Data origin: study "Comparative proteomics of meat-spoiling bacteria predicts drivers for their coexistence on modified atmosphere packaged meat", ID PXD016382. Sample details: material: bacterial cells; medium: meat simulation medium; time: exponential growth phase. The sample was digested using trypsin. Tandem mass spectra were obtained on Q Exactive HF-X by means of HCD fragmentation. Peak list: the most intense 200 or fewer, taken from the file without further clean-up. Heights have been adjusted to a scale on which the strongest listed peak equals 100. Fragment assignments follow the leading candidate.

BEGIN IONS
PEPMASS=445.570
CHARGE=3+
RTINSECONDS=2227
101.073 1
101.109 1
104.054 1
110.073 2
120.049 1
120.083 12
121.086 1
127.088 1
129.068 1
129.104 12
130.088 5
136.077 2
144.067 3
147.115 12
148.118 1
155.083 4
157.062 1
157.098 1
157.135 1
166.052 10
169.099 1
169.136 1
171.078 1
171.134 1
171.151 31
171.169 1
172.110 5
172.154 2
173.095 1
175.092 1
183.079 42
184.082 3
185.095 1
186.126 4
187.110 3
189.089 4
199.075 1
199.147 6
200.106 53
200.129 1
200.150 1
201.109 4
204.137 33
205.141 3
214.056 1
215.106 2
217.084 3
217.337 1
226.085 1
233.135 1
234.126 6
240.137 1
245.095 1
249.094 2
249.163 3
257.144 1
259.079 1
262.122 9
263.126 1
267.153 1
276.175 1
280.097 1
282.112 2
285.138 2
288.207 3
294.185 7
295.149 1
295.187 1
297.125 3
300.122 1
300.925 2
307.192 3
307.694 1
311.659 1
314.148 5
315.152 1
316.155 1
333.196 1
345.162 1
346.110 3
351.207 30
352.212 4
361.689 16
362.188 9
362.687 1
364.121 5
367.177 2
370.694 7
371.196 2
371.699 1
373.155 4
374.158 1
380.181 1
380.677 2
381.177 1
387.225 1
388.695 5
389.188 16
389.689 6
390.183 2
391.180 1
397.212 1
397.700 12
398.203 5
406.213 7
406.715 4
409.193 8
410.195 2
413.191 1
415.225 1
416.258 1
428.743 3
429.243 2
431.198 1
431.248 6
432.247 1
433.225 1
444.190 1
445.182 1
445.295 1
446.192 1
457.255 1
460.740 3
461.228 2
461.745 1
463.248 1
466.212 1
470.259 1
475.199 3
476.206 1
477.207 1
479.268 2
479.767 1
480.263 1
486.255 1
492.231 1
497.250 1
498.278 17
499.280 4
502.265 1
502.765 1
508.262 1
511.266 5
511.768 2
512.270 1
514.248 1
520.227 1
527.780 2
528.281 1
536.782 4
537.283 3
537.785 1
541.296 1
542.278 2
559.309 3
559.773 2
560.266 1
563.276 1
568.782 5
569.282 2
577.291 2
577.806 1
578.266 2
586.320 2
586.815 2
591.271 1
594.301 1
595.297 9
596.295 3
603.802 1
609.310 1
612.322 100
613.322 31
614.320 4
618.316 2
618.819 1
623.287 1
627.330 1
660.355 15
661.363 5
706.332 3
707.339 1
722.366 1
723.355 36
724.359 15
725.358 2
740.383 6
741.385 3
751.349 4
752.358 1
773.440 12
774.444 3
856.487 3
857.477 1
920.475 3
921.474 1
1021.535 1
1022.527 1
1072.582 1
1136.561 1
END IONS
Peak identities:
147.115	y1
294.185	y2
431.248	y3
559.309	y4
660.355	y5
773.440	y6
387.225	y6²⁺
920.475	y7
460.740	y7²⁺
1021.535	y8
511.266	y8²⁺
1136.561	y9
568.782	y9²⁺
618.316	y10²⁺
199.147	b2
415.225	b4
129.104	y1-H2O
130.088	y1-NH3
276.175	y2-H2O
541.296	y4-H2O
542.278	y4-NH3
428.743	y7-CH4SO²⁺
479.268	y8-CH4SO²⁺
502.265	y8-H2O²⁺
536.782	y9-CH4SO²⁺
559.773	y9-H2O²⁺
560.266	y9-NH3²⁺
586.320	y10-CH4SO²⁺
609.310	y10-H2O²⁺
397.212	b4-H2O
171.151	a2
101.073	imm Q
101.109	imm K
104.054	imm M
110.073	imm H
120.083	imm F
121.086	imm F iso1
148.118	y1 iso1
172.154	a2 iso1
200.150	b2 iso1
295.187	y2 iso1
429.243	y7-CH4SO²⁺ iso1
432.247	y3 iso1
479.767	y8-CH4SO²⁺ iso1
502.765	y8-H2O²⁺ iso1
511.768	y8²⁺ iso1
512.270	y8²⁺ iso2
537.283	y9-CH4SO²⁺ iso1
537.785	y9-CH4SO²⁺ iso2
569.282	y9²⁺ iso1
618.819	y10²⁺ iso1
661.363	y5 iso1
774.444	y6 iso1
921.474	y7 iso1
Peptide candidates:
#1 VVDTM(+15.99)ITQHFK | secure, 99%
Theoretical neutral mass: 1333.6700 Da
Cleavages seen: 10 of 10
Measured neutral mass: 1333.688 Da
Order not fixed by the main ion series: none